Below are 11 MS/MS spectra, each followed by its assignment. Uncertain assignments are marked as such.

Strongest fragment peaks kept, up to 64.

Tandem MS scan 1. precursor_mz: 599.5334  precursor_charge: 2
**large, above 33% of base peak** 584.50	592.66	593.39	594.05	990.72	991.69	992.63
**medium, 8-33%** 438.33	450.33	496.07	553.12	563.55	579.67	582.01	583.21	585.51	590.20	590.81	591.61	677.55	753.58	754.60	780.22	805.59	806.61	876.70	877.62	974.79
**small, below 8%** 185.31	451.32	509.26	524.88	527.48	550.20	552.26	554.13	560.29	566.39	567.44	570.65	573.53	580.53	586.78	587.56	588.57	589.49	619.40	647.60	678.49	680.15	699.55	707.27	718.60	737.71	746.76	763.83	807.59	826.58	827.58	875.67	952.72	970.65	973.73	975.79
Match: no peptide assigned

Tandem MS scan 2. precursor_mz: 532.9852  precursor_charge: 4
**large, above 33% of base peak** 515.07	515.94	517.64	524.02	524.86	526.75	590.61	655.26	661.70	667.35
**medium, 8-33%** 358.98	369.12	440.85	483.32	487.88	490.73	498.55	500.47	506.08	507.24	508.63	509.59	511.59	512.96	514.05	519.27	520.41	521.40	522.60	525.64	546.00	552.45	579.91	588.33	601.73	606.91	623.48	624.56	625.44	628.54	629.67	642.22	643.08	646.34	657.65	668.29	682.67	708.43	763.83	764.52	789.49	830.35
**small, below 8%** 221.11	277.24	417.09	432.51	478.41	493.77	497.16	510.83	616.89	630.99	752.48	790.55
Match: no peptide assigned

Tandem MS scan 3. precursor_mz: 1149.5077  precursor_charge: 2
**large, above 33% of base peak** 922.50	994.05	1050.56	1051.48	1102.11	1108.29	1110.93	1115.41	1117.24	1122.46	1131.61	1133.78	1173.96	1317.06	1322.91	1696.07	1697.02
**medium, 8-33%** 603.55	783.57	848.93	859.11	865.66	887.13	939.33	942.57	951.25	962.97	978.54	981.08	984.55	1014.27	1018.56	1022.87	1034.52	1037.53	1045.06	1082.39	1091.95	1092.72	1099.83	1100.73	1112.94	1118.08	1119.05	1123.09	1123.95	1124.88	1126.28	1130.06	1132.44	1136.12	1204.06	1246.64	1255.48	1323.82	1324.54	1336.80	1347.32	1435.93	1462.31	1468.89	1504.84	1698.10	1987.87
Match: VVIGSM(+15.99)PYIDDDGDDEDAISR (0.85) or another sequence or form (0.15)
Calculated mass: 2297.0005 Da
Explained intensity: 6%
Backbone bonds with an ion: 3 of 20
Peaks accounted for:
* 603.55 = b6
* 994.05 = y18²⁺
* 1050.56 = y19²⁺

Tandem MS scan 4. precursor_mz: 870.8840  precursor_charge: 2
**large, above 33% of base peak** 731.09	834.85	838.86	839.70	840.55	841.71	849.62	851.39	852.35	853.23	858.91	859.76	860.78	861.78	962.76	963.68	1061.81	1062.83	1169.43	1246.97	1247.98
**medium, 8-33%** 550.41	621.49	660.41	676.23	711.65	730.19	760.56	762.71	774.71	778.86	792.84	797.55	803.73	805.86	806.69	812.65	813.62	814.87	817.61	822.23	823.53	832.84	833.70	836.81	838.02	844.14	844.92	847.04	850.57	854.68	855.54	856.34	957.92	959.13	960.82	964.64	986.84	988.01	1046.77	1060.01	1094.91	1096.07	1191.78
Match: none found

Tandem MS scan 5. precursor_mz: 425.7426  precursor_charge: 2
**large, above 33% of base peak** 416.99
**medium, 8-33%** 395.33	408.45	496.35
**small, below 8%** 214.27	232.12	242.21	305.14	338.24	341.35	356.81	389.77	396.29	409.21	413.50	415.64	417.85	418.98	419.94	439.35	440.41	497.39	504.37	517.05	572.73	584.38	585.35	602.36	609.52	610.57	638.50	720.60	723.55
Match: QILTYGR (0.65) or another sequence or form (0.35)
Peaks accounted for:
* 232.12 = y2
* 338.24 = b3-NH3
* 395.33 = y3
* 396.29 = y3 iso1
* 416.99 = precursor-H2O²⁺
* 439.35 = b4-NH3
* 440.41 = b4-NH3 iso1
* 496.35 = y4
* 497.39 = y4 iso1
* 609.52 = y5
* 610.57 = y5 iso1

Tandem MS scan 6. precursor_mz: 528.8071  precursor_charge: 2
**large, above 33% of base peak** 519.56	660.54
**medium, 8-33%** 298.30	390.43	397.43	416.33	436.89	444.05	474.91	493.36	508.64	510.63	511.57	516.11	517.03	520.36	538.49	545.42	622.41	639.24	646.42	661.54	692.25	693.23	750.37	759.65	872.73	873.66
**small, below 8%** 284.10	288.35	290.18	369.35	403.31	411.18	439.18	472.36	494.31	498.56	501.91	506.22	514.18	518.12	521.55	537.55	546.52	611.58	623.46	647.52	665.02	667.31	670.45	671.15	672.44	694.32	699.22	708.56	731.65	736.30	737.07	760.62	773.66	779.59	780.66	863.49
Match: ALLLNELDR (0.80) or another sequence or form (0.20)
Peaks accounted for:
* 290.18 = y2
* 298.30 = b3
* 403.31 = y3
* 436.89 = y7²⁺
* 493.36 = y8²⁺
* 519.56 = precursor-H2O²⁺
* 646.42 = y5
* 647.52 = y5 iso1
* 759.65 = y6
* 760.62 = y6 iso1
* 872.73 = y7
* 873.66 = y7 iso1

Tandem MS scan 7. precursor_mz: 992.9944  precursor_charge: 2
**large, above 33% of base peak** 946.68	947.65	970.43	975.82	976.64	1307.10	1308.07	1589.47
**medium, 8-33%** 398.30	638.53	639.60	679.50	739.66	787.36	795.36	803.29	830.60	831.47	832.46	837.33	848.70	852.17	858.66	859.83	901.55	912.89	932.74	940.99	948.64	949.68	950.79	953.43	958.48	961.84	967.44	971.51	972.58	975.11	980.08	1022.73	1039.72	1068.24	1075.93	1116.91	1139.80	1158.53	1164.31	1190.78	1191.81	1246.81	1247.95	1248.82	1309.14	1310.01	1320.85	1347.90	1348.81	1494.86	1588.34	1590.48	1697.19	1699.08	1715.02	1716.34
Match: unassigned

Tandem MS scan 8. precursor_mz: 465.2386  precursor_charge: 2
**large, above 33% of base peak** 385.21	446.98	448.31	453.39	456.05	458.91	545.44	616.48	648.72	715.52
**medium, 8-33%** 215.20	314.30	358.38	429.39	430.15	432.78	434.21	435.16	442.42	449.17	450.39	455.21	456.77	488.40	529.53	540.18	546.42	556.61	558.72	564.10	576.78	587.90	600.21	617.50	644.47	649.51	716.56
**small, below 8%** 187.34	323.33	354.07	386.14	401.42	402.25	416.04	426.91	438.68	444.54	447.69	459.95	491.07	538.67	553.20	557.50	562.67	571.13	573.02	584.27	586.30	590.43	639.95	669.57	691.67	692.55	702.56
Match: DVVAGSPER (0.60) or another sequence or form (0.40)
Peaks accounted for:
* 187.34 = a2
* 215.20 = b2
* 314.30 = b3
* 358.38 = y7²⁺
* 385.21 = b4
* 386.14 = b4 iso1
* 401.42 = y3
* 442.42 = b5
* 456.05 = precursor-H2O²⁺
* 488.40 = y4
* 529.53 = b6
* 545.44 = y5
* 546.42 = y5 iso1
* 616.48 = y6
* 617.50 = y6 iso1
* 715.52 = y7
* 716.56 = y7 iso1

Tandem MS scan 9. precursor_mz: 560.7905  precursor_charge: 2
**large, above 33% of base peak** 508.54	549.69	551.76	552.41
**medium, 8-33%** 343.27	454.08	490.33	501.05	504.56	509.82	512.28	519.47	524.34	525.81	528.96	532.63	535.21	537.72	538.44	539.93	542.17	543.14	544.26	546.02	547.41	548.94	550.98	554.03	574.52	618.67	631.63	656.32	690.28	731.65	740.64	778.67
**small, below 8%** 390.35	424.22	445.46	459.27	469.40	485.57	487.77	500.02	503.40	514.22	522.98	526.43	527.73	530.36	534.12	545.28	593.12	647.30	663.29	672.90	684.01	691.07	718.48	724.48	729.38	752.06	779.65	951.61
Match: DVQFGALNTR (0.70) or another sequence or form (0.30)
Peaks accounted for:
* 343.27 = b3
* 390.35 = y3
* 454.08 = y8²⁺
* 485.57 = y4-H2O
* 490.33 = b4
* 530.36 = b5-NH3
* 547.41 = b5
* 551.76 = precursor-H2O²⁺
* 574.52 = y5
* 618.67 = b6
* 631.63 = y6
* 731.65 = b7
* 778.67 = y7
* 779.65 = y7 iso1

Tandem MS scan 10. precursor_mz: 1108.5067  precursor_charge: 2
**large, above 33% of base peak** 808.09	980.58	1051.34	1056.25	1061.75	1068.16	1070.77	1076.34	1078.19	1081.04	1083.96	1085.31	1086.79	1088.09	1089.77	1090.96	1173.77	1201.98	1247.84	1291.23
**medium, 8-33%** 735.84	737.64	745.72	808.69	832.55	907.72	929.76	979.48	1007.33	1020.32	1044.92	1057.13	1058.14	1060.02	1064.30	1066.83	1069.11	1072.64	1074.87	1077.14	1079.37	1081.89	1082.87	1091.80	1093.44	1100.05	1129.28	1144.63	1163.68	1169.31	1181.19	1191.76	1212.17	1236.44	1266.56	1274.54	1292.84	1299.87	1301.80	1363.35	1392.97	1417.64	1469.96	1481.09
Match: no confident match

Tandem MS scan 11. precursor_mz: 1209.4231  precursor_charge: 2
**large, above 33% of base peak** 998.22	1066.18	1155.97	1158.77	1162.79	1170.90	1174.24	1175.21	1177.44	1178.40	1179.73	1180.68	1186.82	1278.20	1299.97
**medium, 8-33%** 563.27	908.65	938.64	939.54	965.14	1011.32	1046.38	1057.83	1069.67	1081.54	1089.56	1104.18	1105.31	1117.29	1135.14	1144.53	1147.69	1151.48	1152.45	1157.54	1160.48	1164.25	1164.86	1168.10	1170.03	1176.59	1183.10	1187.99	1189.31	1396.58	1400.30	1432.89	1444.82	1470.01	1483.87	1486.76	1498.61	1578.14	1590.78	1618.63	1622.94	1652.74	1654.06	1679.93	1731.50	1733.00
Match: not identified

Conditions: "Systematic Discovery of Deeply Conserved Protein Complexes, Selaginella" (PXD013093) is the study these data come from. Material from Selaginella moellendorffii was analysed. Peptides were produced with trypsin as the protease. Instrument | Orbitrap Fusion Lumos. Fragment m/z values are accurate only to about 0.5.